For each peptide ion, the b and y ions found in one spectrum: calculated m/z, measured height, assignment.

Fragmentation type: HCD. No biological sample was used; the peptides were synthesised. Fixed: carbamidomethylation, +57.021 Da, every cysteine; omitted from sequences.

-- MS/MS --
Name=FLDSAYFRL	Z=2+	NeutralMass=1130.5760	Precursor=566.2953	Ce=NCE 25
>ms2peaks
(132.102 1) = y(1),
(261.160 26) = b(2),
(288.203 1) = y(2),
(376.187 11) = b(3),
(435.271 5) = y(3),
(463.219 3) = b(4),
(500.748 2) = b(8)(2+),
(534.256 3) = b(5),
(598.335 19) = y(4),
(669.372 11) = y(5),
(756.404 20) = y(6),
(871.431 100) = y(7),
(984.515 8) = y(8)

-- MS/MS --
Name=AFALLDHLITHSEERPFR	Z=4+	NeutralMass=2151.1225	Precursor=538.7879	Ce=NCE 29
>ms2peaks
(219.113 18) = b(2),
(290.150 7) = b(3),
(352.696 4) = y(5)(2+),
(460.733 1) = y(7)(2+),
(507.936 8) = y(12)(3+),
(529.262 1) = y(8)(2+),
(546.278 8) = y(13)(3+),
(578.637 1) = b(15)(3+),
(579.786 7) = y(9)(2+),
(583.973 22) = y(14)(3+),
(621.667 27) = y(15)(3+),
(636.328 10) = y(10)(2+),
(645.346 100) = y(16)(3+),
(692.870 8) = y(11)(2+),
(694.369 10) = y(17)(3+),
(761.400 5) = y(12)(2+),
(818.913 7) = y(13)(2+),
(875.455 5) = y(14)(2+)

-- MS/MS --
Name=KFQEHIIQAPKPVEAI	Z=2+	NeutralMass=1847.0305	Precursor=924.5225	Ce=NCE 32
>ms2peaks
(132.102 13) = y(1),
(203.139 6) = y(2),
(276.171 3) = b(2),
(332.182 14) = y(3),
(404.229 14) = b(3),
(431.250 4) = y(4),
(512.782 6) = b(8)(2+),
(528.303 100) = y(5),
(533.272 13) = b(4),
(548.301 13) = b(9)(2+),
(596.827 4) = b(10)(2+),
(656.398 6) = y(6),
(660.875 5) = b(11)(2+),
(670.331 46) = b(5),
(709.401 16) = b(12)(2+),
(753.451 44) = y(7),
(758.935 18) = b(13)(2+),
(783.415 79) = b(6),
(786.941 5) = y(14)(2+),
(823.457 20) = b(14)(2+),
(824.488 37) = y(8),
(858.975 17) = b(15)(2+),
(860.475 6) = y(15)(2+),
(896.499 53) = b(7),
(952.546 9) = y(9),
(1024.557 40) = b(8),
(1065.630 21) = y(10),
(1095.595 79) = b(9),
(1178.714 9) = y(11),
(1192.647 5) = b(10),
(1315.773 9) = y(12),
(1320.742 17) = b(11),
(1444.816 4) = y(13)

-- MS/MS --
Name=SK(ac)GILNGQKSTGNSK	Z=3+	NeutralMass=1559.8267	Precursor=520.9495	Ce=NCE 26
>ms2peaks
(258.145 15) = b(2),
(315.166 3) = b(3),
(428.250 1) = b(4),
(453.736 1) = y(9)(2+),
(510.757 4) = y(10)(2+),
(567.299 12) = y(11)(2+),
(593.289 3) = y(6),
(623.841 6) = y(12)(2+),
(652.352 100) = y(13)(2+),
(721.384 1) = y(7),
(737.405 2) = y(14)(2+),
(906.464 1) = y(9),
(1020.507 1) = y(10)

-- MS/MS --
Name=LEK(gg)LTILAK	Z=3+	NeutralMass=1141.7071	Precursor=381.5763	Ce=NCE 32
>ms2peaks
(147.113 79) = y(1),
(218.150 100) = y(2),
(243.134 34) = b(2),
(331.234 97) = y(3),
(444.318 42) = y(4),
(485.272 33) = b(3),
(545.366 48) = y(5),
(598.356 8) = b(4),
(658.450 25) = y(6),
(699.404 5) = b(5)

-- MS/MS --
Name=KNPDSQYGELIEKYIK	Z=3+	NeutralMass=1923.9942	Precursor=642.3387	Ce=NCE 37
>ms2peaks
(147.113 53) = y(1),
(260.197 30) = y(2),
(340.198 18) = b(3),
(397.245 7) = y(6)(2+),
(423.260 45) = y(3),
(453.787 10) = y(7)(2+),
(455.225 21) = b(4),
(510.225 4) = b(9)(2+),
(542.257 25) = b(5),
(551.355 45) = y(4),
(670.315 100) = b(6),
(680.398 74) = y(5),
(735.896 5) = y(12)(2+),
(793.482 60) = y(6),
(833.410 32) = b(14)(2+),
(841.935 11) = y(14)(2+),
(890.400 34) = b(8),
(906.566 35) = y(7),
(1019.443 46) = b(9),
(1035.609 9) = y(8),
(1092.630 27) = y(9),
(1132.527 17) = b(10),
(1245.611 5) = b(11),
(1255.693 14) = y(10)

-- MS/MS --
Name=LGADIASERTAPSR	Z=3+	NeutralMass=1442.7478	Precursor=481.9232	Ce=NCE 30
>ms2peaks
(171.113 10) = b(2),
(242.150 1) = b(3),
(344.198 2) = y(6)(2+),
(357.177 3) = b(4),
(452.236 4) = y(8)(2+),
(487.754 14) = y(9)(2+),
(544.296 18) = y(10)(2+),
(601.810 20) = y(11)(2+),
(637.328 30) = y(12)(2+),
(665.839 100) = y(13)(2+)

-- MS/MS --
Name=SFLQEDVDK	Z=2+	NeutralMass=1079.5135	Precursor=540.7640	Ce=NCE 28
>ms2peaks
(147.113 4) = y(1),
(235.108 55) = b(2),
(262.140 8) = y(2),
(348.192 8) = b(3),
(361.208 6) = y(3),
(423.714 20) = y(7)(2+),
(476.235 8) = y(4),
(497.248 4) = y(8)(2+),
(605.278 28) = y(5),
(733.336 49) = y(6),
(846.420 100) = y(7),
(993.489 1) = y(8)

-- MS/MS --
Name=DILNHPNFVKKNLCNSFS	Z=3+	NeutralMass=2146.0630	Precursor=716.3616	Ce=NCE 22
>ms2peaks
(229.118 60) = b(2),
(253.118 40) = y(2),
(672.342 100) = y(11)(2+),
(777.890 40) = y(13)(2+),
(903.441 40) = y(15)(2+),
(904.467 40) = b(15)(2+),
(947.983 40) = b(16)(2+),
(959.983 40) = y(16)(2+)